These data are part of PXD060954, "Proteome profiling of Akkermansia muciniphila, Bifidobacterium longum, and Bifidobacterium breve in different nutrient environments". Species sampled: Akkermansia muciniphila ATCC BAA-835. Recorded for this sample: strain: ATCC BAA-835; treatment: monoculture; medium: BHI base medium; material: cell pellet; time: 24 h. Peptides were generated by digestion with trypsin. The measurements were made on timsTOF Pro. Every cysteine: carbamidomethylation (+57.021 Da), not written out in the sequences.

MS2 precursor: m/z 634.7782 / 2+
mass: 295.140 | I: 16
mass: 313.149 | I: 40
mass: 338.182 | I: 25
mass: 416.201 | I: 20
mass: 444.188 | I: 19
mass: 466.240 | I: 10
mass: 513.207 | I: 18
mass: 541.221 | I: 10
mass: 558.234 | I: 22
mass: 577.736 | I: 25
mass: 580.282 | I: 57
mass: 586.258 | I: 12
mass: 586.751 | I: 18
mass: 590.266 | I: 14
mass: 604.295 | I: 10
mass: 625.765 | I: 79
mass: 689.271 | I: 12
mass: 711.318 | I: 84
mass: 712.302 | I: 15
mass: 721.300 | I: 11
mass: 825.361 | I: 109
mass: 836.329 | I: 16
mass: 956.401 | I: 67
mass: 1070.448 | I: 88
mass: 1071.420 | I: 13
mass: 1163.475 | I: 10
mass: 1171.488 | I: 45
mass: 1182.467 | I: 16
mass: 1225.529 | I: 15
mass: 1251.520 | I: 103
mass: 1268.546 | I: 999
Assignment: PTNMNMNQYR
Confidence: 99%
Close rivals: nothing close
Mods: none; Molecular formula: C51H81N17O17S2; Calculated mass: 1267.5438 Da; Matched intensity: 86%; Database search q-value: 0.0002; Organism: Akkermansia muciniphila; Neutral mass: 1267.542 Da; Residues the ladder does not order: Y9-R10
Labelled peaks:
y2+: 338.182
y3+: 466.240
y4+: 580.282
y5+: 711.318
y6+: 825.361
y7+: 956.401
y8+: 1070.448
y9+: 1171.488
y9++: 586.258
b3+: 313.149
b4+: 444.188
b5+: 558.234
b6+: 689.271
y9-NH3++: 577.736
b3-H2O+: 295.140
precursor-H2O++: 625.765
precursor+: 1268.546